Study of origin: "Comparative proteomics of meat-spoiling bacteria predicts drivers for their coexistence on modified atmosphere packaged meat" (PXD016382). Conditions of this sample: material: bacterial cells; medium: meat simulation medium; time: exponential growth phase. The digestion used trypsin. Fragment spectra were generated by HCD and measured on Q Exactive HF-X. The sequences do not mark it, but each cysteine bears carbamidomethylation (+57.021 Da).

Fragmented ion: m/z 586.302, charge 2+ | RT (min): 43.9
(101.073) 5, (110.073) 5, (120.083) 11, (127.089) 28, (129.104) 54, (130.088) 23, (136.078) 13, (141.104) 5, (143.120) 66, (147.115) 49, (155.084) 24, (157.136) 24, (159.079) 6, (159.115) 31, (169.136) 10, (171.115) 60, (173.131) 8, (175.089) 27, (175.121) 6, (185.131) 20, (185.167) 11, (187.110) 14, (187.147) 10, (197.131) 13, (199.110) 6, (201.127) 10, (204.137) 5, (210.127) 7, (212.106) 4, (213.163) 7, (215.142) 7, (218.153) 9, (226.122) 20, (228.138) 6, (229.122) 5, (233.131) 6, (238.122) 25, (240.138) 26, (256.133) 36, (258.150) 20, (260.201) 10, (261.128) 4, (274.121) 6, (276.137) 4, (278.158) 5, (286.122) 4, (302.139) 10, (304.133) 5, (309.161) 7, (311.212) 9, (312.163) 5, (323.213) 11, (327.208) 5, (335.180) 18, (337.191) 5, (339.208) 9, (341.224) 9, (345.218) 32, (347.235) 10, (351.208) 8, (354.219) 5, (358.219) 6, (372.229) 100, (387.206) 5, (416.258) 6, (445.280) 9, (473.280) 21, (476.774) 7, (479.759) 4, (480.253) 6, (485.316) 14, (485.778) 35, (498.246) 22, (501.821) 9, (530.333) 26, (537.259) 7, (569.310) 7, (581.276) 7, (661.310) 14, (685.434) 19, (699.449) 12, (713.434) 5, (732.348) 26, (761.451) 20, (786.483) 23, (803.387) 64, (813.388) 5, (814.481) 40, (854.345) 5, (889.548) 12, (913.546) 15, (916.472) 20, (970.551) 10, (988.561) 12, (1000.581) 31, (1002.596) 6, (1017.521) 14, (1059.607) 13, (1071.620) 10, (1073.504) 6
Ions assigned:
147.115  y1 +K
278.158  y2 +M
335.180  y3 +G
498.246  y4 +Y
661.310  y5 +Y
732.348  y6 +A
803.387  y7 +A
916.472  y8 +I
1017.521  y9 +T
155.084  b2 +GP
256.133  b3 +T
129.104  y1-H2O
130.088  y1-NH3
261.128  y2-NH3
238.122  b3-H2O
351.208  b4-H2O
127.089  a2
228.138  a3
136.078  Y immonium
Peptide call: GPTIAAYYGMK
Certainty: firm, 99%
Modified residues: none; Chemical formula: C54H82N12O15S; Monoisotopic mass: 1170.5743 Da; Backbone bonds with an ion: 9 of 10; Precursor neutral mass: 1170.589 Da; Stretches of unproven order: G1-P2
Likely co-fragmented peptide: VASVDLTLPQK, charge 2, m/z 585.85; its peaks: b2 171.115, b3 258.150, y3 372.229, y4 485.316, y6 699.449, y7 814.481, y8 913.546, y9 1000.581, y10 1071.620